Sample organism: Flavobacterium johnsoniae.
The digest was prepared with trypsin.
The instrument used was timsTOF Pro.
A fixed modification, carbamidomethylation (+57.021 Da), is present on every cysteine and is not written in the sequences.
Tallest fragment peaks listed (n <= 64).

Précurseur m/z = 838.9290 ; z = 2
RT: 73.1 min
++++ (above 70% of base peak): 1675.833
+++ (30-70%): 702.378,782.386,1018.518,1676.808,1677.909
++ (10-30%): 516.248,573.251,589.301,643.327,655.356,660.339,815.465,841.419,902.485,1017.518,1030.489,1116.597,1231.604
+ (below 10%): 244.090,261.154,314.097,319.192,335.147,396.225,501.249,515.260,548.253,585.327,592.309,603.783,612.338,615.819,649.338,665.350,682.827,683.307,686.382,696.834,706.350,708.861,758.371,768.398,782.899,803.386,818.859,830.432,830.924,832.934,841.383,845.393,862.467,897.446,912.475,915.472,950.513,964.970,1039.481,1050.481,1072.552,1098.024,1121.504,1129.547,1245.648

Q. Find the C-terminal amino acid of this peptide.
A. K, that is, lysine.

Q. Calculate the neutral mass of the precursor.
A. The calculation (m/z − 1.00728) × 2 returns 1675.843 Da.

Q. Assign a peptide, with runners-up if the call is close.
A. IFGENVDSIINNVDK - 99%

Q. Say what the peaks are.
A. y5 (589.301) | y11++ (615.819) | b6 (660.339) | y6 (702.378) | y13++ (708.861) | y14++ (782.386) | y7 (815.465) | y8 (902.485) | y9 (1017.518) | y10 (1116.597)